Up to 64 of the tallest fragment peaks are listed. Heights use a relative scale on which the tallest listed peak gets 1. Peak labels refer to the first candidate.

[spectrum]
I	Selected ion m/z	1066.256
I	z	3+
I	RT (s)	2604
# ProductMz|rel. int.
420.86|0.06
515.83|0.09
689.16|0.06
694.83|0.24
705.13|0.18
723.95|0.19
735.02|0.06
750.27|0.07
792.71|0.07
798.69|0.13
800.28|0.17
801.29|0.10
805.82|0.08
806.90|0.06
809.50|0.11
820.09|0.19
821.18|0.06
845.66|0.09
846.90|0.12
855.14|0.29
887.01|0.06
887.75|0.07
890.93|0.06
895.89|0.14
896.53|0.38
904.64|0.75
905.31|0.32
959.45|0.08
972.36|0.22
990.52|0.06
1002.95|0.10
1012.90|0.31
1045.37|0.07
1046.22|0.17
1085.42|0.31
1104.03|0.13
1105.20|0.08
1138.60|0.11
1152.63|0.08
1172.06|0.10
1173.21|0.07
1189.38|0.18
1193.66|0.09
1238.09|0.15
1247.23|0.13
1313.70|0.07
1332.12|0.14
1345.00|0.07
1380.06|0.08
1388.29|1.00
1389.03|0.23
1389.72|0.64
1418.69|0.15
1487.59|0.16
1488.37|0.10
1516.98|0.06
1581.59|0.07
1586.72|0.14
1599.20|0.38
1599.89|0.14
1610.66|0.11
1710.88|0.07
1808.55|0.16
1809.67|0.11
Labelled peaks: 1388.29 y13 | 904.64 b17++ | 1012.90 y20++ | 1085.42 b9 | 855.14 b16++ | 694.83 y13++ | 972.36 y9-H2O | 820.09 y7 | 705.13 y6 | 1189.38 b23++ | 1046.22 b20++ | 1487.59 y14 | 1418.69 b27++ | 1238.09 b24-NH3++ or b24-H2O++ | 1586.72 y15 | 895.89 b17-H2O++ | 1104.03 b21++ | 846.90 b16-NH3++ or b16-H2O++ | 809.50 b7 | 1610.66 b15 | 1002.95 b19++ | 1380.06 y26++ | 805.82 b15++ | 1345.00 b26++ | 821.18 y7 isotope
Best hit: LPVEKEILYSPANGVVVPVSDVADPVFSQK 0.90
Modified residues: none; Molecular formula: C147H234N34O45; Calculated monoisotopic mass: 3195.7067 Da; Explained intensity: 52%; Backbone bonds with an ion: 14 of 29; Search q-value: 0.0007; Source protein: PTS system glucose-specific IIA component (C8U37_105127, A0A2T5IN44); Location: 14-43; Organism: Trichococcus patagoniensis; Neutral mass: 3195.746 Da

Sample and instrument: Biological source: Trichococcus patagoniensis. The sample: strain: DSM 18806T; material: cells; treatment: growth at 0 °C; extract: French press lysate, in-gel tryptic digest; fraction: gel slice d. The sample was digested using trypsin. Spectra were recorded on LTQ Orbitrap using CID fragmentation. Fragment tolerance: 0.5 m/z.